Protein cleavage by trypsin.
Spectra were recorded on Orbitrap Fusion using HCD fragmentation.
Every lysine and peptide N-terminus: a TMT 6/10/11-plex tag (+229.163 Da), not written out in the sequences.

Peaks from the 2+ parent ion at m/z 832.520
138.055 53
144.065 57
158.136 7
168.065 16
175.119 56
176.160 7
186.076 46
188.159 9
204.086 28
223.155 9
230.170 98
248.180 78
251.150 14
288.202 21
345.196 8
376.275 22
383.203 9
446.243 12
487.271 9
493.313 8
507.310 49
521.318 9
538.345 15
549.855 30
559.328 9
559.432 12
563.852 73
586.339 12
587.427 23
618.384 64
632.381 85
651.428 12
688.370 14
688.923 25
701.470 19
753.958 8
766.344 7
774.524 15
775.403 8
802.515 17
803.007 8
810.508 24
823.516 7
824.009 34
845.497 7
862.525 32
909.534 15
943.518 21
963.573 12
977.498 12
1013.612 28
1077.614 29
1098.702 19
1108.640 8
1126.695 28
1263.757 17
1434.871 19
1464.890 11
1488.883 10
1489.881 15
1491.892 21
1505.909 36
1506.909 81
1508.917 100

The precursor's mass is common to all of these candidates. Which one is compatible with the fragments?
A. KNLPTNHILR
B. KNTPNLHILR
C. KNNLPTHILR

It is B, KNTPNLHILR. b and y ions with a match: 12 for A, 17 for B and 12 for C.

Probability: 99%
Interpreted peaks:
mz,ion
175.119,y1
288.202,y2
538.345,y4
651.428,y5
862.525,y7
963.573,y8
1077.614,y9
587.427,b1
701.470,b2
802.515,b3
1013.612,b5
507.310,b5++
1126.695,b6
563.852,b6++
1263.757,b7
632.381,b7++
688.923,b8++
521.318,y4-NH3
845.497,y7-NH3
559.432,a1
774.524,a3
1098.702,a6
823.516,parent-H2O++
824.009,parent-NH3++
230.170,tag ion